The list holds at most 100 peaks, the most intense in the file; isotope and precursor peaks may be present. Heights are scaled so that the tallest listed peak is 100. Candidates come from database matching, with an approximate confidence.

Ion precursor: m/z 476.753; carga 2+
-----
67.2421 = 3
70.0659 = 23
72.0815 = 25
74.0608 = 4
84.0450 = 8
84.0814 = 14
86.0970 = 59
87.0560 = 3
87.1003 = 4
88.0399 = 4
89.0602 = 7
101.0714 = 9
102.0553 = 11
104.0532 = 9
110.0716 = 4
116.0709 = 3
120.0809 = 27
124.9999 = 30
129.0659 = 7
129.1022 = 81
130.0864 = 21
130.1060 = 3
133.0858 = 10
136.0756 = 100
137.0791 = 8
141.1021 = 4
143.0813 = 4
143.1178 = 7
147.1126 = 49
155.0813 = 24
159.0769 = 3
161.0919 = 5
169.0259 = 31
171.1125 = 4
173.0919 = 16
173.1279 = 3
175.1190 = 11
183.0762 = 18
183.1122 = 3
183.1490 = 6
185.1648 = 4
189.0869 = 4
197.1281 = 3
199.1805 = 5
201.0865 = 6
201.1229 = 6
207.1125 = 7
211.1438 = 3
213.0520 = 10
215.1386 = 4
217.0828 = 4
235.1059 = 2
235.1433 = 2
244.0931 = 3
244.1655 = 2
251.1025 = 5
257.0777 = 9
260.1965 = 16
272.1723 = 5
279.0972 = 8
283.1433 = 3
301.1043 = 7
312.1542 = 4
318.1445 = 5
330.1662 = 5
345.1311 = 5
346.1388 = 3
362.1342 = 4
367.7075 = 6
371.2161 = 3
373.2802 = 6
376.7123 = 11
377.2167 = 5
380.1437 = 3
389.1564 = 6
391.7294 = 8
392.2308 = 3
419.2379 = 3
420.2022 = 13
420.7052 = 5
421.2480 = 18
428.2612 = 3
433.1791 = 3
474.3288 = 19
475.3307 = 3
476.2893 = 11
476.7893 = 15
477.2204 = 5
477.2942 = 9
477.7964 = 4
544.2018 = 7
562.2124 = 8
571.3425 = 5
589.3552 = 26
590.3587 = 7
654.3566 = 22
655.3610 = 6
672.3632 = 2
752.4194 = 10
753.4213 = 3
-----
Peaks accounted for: 147.1126 [y(1) +K], 260.1965 [y(2) +I], 373.2802 [y(3) +L], 474.3288 [y(4) +T], 589.3552 [y(5) +D], 752.4194 [y(6) +Y], 376.7123 [y(6)++], 201.0865 [b(2) +EA], 129.1022 [y(1)-H2O], 130.0864 [y(1)-NH3], 571.3425 [y(5)-H2O], 367.7075 [y(6)-H2O++], 183.0762 [b(2)-H2O], 346.1388 [b(3)-H2O], 562.2124 [b(5)-H2O], 102.0553 [a(1)], 173.0919 [a(2)], 312.1542 [DTL-H2O internal], 330.1662 [DTL internal], 362.1342 [YDT-H2O internal], 380.1437 [YDT internal], 74.0608 [imm T], 84.0450 [imm E-H2O], 84.0814 [imm K-NH3], 86.0970 [imm L/I], 88.0399 [imm D], 136.0756 [imm Y], 87.1003 [imm L/I 13C], 130.1060 [y(1)-H2O 13C], 137.0791 [imm Y 13C], 377.2167 [y(6)++ 13C], 475.3307 [y(4) 13C], 590.3587 [y(5) 13C], 753.4213 [y(6) 13C]
Rank 1: EAYDTLIK - 0.99
Modified residues: none | Theoretical neutral mass: 951.4913 Da | Explained intensity: 52% | Backbone bonds with an ion: 6 of 7 | Source protein: Tumor necrosis factor receptor superfamily member 6 (FAS, P25445) | Location: 289-296 | Protein's organism: Homo sapiens | Measured neutral mass: 951.491 Da | Order not fixed by the main ion series: E1-A2

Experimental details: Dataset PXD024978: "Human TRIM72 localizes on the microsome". In terms of species, the sample is from Homo sapiens. Experimental condition: strain: HEK293T; material: TRIM72-bound microvesicle fraction (size exclusion chromatography); genotype: overexpression of 2xStrep-tagged human TRIM72; time: 48 h after transfection; extract: streptactin affinity purification and size exclusion fraction, FASP digest. The enzyme used for digestion was trypsin. For these measurements the instrument was Q Exactive and fragmentation was done by HCD.